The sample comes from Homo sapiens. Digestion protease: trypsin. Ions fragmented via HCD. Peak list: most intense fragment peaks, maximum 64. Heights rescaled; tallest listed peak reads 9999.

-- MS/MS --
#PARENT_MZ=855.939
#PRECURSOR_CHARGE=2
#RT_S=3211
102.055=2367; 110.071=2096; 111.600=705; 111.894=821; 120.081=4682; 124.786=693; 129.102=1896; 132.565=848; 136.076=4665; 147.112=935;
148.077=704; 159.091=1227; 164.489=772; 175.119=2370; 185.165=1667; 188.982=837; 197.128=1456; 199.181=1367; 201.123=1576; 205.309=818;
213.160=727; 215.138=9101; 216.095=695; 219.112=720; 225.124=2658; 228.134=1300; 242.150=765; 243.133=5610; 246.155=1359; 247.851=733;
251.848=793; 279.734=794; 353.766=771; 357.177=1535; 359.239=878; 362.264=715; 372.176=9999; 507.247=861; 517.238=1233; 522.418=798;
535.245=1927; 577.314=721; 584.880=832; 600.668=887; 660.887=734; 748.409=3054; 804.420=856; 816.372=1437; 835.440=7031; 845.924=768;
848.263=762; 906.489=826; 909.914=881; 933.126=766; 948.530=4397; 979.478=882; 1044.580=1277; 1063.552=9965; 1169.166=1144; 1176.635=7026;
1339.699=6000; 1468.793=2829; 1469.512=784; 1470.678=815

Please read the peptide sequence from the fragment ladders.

The neutral mass calculated from the precursor m/z 855.939 and charge 2+ is 1709.863 Da.

Stepping through the y ions from the C-terminus, beginning from water plus a proton (19.018):
y1 175.119: +156.101 = R
y2 246.155: +71.036 = A
y3 359.239: +113.084 = L/I
y? 748.409: +389.170 = a gap, left open
y? 835.440: +87.031 = S
y? 948.530: +113.090 = L/I
y? 1063.552: +115.022 = D
y? 1176.635: +113.083 = L/I
y? 1339.699: +163.064 = Y
Final y -> MH+: 371.17 = a gap, left open

Stepping through the b ions from the N-terminus, beginning from a proton (1.007):
b2 243.133: +242.126 = a mass that would fit E + L/I, or K + N
b3 372.176: +129.043 = E

Partial sequence: (242.126 Da)EYLDLS(389.170 Da)LAR. Each L may be isoleucine.

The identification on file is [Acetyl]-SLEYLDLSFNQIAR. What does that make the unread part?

[Acetyl]-SL weighs 242.127, for the gap of 242.126.
FNQ weighs 389.170, for the gap of 389.170.
Peptide mass: 1709.862 Da (calculated).

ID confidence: 99%
Assigned peaks: 102.06 [a1] | 120.08 [Imm-F] | 136.08 [Imm-Y] | 175.12 [y1] | 201.12 [int(LS)] | 215.14 [a2] | 225.12 [b2-H2O] | 242.15 [int(QI)] | 243.13 [b2] | 246.16 [y2] | 359.24 [y3] | 372.18 [b3] | 748.41 [y6] | 835.44 [y7] | 948.53 [y8] | 1063.55 [y9] | 1176.64 [y10] | 1339.70 [y11]